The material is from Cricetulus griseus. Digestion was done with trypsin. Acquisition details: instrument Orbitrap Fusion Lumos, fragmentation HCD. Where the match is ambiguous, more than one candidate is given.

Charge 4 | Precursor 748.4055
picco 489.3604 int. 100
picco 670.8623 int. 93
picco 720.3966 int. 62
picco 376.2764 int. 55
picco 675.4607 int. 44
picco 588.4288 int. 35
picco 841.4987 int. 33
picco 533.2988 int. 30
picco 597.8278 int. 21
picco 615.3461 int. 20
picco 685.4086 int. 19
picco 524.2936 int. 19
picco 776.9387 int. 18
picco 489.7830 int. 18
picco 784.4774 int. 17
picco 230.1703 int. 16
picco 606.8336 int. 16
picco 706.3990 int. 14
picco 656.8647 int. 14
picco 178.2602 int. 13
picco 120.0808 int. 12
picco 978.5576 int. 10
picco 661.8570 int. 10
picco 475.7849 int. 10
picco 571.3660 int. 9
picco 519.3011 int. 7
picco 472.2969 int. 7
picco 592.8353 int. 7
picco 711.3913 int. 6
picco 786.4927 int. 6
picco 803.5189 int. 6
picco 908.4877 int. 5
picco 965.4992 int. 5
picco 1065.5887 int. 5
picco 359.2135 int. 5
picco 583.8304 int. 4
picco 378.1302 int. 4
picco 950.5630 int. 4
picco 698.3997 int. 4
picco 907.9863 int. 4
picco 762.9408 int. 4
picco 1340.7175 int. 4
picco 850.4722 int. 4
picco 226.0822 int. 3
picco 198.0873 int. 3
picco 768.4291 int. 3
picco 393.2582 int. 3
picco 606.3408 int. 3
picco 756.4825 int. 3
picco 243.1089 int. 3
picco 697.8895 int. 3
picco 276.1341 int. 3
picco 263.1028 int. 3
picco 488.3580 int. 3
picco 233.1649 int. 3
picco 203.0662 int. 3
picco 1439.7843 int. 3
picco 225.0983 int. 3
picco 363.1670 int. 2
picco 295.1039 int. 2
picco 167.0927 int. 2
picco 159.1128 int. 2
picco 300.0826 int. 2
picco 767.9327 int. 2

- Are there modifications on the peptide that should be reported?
  Yes, this peptide has a TMT 6/10/11-plex tag on the N-terminus and a TMT 6/10/11-plex tag on K23.

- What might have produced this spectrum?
  #1 [TMT6plex]-EIVNVGHSFQVLFDDSGNQSVLK[TMT6plex] (high, 99%)

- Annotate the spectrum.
  376.2764: y1 | 489.3604: y2 | 588.4288: y3 | 675.4607: y4 | 803.5189: y5 | 359.2135: b1 | 472.2969: b2 | 571.3660: b3 | 685.4086: b4 | 784.4774: b5 | 841.4987: b6 | 978.5576: b7 | 489.7830: b7²⁺ | 1065.5887: b8 | 533.2988: b8²⁺ | 606.8336: b9²⁺ | 1340.7175: b10 | 670.8623: b10²⁺ | 1439.7843: b11 | 720.3966: b11²⁺ | 776.9387: b12²⁺ | 850.4722: b13²⁺ | 907.9863: b14²⁺ | 965.4992: b15²⁺ | 786.4927: y5-NH3 | 393.2582: y5-H2O²⁺ | 524.2936: b8-H2O²⁺ | 597.8278: b9-H2O²⁺ | 661.8570: b10-H2O²⁺ | 711.3913: b11-H2O²⁺ | 767.9327: b12-H2O²⁺ | 768.4291: b12-NH3²⁺ | 756.4825: a5 | 950.5630: a7 | 203.0662: int DS | 225.0983: int HS | 243.1089: int NQ | 263.1028: int FD | 276.1341: int FQ | 363.1670: int SFQ | 378.1302: int FDD | 120.0808: imm. F | 230.1703: cleaved tag | 908.4877: b14²⁺+i